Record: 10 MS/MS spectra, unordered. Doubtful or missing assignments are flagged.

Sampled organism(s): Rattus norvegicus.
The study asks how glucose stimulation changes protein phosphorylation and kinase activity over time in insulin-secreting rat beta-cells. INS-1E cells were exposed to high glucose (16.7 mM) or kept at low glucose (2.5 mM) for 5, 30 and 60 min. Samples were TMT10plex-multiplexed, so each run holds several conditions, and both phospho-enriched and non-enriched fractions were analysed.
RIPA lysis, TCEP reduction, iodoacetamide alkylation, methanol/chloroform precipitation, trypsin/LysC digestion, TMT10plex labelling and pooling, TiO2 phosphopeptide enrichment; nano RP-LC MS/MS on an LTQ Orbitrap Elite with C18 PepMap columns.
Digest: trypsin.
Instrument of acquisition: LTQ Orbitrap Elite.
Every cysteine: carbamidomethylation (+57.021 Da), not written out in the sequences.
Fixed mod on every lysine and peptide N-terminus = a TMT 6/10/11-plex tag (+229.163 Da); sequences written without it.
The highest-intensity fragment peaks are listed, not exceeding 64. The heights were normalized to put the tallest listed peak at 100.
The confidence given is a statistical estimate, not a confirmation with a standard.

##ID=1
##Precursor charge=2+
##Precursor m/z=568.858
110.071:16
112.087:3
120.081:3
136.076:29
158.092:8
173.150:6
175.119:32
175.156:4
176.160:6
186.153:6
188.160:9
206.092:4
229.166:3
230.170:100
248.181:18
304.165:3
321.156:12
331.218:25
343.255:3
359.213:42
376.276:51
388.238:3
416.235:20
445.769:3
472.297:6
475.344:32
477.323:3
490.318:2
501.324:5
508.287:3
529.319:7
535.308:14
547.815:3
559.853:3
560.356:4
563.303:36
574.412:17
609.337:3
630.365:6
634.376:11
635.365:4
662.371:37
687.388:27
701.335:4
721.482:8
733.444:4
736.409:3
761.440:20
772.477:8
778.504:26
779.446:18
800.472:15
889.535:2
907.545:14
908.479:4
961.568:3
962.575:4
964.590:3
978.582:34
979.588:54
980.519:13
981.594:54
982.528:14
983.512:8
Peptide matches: no confident match

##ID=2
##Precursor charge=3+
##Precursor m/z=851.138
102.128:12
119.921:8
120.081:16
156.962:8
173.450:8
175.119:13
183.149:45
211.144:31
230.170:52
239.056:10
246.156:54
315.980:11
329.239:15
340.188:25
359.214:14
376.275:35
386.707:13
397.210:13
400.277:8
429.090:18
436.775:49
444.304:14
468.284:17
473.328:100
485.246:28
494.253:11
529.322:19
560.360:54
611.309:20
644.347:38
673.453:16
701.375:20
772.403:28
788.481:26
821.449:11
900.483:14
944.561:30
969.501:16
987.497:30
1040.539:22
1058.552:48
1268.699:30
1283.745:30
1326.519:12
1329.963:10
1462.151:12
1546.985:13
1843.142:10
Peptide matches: not identified

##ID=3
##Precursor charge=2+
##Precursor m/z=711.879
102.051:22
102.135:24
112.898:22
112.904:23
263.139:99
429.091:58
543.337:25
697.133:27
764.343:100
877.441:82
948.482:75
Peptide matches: unidentified

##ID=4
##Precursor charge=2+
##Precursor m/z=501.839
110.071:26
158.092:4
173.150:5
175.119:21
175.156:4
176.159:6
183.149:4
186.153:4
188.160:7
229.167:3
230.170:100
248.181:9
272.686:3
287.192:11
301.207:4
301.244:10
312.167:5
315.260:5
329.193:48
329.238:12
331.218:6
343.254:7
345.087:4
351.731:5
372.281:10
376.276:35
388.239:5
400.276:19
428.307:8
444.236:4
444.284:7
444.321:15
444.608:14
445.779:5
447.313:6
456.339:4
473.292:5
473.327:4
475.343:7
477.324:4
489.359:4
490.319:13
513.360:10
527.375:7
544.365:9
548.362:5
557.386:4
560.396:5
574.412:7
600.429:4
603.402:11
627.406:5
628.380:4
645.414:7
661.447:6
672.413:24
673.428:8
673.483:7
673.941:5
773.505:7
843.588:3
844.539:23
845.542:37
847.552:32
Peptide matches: none found

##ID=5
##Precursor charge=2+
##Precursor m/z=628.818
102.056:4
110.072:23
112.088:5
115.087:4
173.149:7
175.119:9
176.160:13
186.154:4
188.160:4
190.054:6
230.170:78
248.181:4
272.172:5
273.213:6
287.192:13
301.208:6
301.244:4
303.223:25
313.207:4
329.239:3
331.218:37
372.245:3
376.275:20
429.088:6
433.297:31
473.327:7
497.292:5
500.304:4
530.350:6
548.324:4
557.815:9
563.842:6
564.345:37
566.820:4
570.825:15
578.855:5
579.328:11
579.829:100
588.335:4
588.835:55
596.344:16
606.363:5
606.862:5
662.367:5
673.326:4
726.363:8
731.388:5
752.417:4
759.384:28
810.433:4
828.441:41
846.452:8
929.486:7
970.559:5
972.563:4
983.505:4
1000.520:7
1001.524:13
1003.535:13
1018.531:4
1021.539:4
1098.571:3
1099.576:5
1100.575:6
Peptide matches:
1. TPS[Phospho]NDGK - 0.95
Elemental formula: C44[13C]8H88N11[15N]2O20P
Matched intensity: 45%
Annotation: 579.829 prec-H3PO4++, 230.170 whole tag, 828.441 y6-H3PO4, 331.218 b1, 433.297 y2, 303.223 a1, 376.275 y1, 726.363 b5-H3PO4, 662.367 y4, 497.292 b3-H3PO4, 731.388 y5-H3PO4, 548.324 y3

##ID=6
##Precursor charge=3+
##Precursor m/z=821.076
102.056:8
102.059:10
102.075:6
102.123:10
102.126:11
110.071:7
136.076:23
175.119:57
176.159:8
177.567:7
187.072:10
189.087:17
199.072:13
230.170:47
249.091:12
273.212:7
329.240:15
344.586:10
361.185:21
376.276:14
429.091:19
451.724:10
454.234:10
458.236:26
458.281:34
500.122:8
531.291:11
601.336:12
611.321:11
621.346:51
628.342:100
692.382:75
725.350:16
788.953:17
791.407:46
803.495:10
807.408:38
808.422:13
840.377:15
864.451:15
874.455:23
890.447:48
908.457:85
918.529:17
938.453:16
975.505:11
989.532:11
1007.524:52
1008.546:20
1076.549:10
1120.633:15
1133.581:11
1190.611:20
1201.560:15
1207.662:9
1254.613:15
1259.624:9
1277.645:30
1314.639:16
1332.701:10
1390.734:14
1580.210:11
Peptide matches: unknown

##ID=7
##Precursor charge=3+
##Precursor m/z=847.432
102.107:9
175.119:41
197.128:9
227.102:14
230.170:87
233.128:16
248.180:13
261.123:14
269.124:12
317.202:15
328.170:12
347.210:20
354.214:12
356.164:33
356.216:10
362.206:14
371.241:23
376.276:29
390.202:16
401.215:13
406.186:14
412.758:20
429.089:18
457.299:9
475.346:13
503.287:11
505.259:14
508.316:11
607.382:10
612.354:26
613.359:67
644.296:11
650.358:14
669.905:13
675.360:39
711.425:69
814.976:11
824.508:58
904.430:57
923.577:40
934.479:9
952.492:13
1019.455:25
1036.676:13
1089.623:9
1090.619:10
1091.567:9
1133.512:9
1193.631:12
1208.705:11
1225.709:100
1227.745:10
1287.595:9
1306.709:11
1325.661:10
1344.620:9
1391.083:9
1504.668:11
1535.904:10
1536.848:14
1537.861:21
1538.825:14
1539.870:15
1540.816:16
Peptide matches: unknown

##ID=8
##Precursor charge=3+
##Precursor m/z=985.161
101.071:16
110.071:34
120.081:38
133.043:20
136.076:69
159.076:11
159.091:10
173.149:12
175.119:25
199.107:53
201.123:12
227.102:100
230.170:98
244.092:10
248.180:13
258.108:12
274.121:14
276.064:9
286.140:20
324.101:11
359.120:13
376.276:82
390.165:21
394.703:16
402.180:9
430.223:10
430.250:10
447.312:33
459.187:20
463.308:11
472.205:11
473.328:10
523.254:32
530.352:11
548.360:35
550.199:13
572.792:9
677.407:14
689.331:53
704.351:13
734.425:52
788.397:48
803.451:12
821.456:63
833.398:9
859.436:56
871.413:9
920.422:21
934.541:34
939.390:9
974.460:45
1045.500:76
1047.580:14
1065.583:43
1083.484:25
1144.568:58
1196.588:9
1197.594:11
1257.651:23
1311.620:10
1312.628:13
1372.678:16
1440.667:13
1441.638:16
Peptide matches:
1. AEGSDVANAVLDGADCIMLSGETAK at M+1 - 0.90
Elemental formula: C117[13C]8H208N30[15N]2O45S2
Matched intensity: 42%
Annotation: 230.170 whole tag, 376.276 y1, 821.456 y6, 859.436 b7, 689.331 b5, 734.425 y5, 788.397 b6, 1065.583 y8, 548.360 y3, 934.541 y7, 447.312 y2, 133.043 imm. C(cam), 286.140 internal DVA, 677.407 y4, 1047.580 y8-H2O, 359.120 internal DGAD, 803.451 y6-H2O, 530.352 y3-H2O, 430.250 b2, 244.092 internal DGA

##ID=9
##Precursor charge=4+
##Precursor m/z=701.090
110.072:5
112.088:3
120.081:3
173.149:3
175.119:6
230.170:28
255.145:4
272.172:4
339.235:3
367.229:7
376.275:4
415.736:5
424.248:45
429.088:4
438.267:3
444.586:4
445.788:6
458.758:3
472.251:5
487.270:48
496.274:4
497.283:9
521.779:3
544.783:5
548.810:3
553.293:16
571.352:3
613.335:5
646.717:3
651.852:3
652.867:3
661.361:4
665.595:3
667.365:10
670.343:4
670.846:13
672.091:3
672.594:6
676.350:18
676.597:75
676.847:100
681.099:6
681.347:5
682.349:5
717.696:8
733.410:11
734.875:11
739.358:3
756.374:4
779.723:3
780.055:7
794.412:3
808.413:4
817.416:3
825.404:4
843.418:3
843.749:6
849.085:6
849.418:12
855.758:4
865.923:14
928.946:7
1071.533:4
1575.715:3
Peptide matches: none found

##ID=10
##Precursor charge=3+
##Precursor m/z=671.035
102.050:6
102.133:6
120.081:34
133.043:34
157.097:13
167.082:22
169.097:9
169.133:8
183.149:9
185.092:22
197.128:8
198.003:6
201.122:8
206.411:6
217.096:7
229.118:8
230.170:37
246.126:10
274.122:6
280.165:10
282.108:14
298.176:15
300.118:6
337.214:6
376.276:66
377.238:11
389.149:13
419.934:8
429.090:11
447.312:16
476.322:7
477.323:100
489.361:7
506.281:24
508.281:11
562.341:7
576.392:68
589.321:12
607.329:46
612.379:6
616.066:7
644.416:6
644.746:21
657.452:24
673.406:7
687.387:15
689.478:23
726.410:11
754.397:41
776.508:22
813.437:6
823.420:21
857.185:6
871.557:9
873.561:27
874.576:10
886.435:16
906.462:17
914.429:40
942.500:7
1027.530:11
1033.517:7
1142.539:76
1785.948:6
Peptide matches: none found